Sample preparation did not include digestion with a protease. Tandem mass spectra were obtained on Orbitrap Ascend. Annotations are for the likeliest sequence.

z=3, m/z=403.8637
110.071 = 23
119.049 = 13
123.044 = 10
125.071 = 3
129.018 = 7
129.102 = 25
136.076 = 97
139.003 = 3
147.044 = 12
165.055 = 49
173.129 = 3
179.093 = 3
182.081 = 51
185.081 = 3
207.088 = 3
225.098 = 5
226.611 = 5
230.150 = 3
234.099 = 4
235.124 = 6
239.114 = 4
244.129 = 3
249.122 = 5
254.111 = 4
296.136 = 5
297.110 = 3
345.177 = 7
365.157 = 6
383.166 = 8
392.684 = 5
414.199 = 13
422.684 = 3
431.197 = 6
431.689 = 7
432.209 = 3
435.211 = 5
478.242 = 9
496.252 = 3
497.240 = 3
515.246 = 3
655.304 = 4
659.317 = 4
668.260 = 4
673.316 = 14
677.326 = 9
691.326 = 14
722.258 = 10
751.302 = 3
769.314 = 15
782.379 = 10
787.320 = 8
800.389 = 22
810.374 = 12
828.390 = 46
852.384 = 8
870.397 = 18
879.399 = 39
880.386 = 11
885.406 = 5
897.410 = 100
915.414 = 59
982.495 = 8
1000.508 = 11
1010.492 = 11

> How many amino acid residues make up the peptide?
Peptide length = 11 residues.

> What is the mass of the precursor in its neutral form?
(m/z − 1.00728) × 3 = 1208.569 Da.

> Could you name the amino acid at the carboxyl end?
Tyrosine (Y)

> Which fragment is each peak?
182.081 [y1], 677.326 [y6], 230.150 [b2], 345.177 [b3], 432.209 [b4], 691.326 [b7], 828.390 [b8], 915.414 [b9], 659.317 [y6-H2O], 414.199 [b4-H2O], 515.246 [b5-H2O], 673.316 [b7-H2O], 810.374 [b8-H2O], 897.410 [b9-H2O], 1010.492 [b10-H2O], 800.389 [a8], 207.088 [internal HS-H2O], 225.098 [internal HS], 239.114 [internal TH], 296.136 [internal GTH], 383.166 [internal GTHS], 110.071 [imm. H], 136.076 [imm. Y]

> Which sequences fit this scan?
KTDSTGTHSLY [very high]